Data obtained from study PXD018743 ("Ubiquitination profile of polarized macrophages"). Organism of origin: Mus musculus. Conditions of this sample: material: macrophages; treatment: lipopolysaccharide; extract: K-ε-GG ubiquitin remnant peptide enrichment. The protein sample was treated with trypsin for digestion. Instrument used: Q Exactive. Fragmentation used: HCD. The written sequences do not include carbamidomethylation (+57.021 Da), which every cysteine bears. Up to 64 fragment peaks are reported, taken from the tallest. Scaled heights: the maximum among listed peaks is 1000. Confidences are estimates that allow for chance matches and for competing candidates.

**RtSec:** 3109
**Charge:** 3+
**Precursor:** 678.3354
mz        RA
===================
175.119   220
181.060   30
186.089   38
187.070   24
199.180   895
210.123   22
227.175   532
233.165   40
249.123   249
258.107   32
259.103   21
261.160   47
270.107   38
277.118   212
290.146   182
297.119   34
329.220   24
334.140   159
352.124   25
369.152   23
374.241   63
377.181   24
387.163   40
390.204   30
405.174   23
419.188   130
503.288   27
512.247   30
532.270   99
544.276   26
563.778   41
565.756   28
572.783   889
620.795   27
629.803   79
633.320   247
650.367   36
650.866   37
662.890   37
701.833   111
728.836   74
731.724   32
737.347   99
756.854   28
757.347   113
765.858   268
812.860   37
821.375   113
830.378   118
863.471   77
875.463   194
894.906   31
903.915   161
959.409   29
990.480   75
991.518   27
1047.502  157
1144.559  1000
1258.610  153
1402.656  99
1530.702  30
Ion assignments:
175.119  y1
186.089  internal-GAG
187.070  internal-EG
199.180  a2
227.175  b2
233.165  internal-LF-CO
249.123  internal-FE-CO
258.107  internal-EGA
259.103  internal-GSN
261.160  internal-LF
270.107  internal-PGD
277.118  internal-FE
290.146  y2
334.140  internal-FEG
374.241  b3
390.204  internal-LFE
405.174  internal-FEGA
419.188  y3
503.288  b4
512.247  internal-PGDK(gg)
532.270  y4
563.778  y9-H2O 2+
572.783  y9 2+
620.795  y10-H2O 2+
629.803  y10 2+
633.320  y5
701.833  y12 2+
728.836  y13-NH3 2+
737.347  y13 2+
756.854  y14-H2O 2+
757.347  y14-NH3 2+
765.858  y14 2+
821.375  y15-H2O 2+
830.378  y15 2+
875.463  y6
894.906  y16-H2O 2+
903.915  y16 2+
990.480  y7
1047.502  y8
1144.559  y9
1258.610  y10
1402.656  y12
1530.702  y14
Ranked matches: {"LLFEGAGSNPGDK(gg)TLEDR": 0.99}
Theoretical neutral mass: 2031.9861 Da | Error: -0.9 ppm | Explained intensity: 92% | Cleavages seen: 15 of 17 | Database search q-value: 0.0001 | Organism: Mus musculus | Stretches of unproven order: G7-S8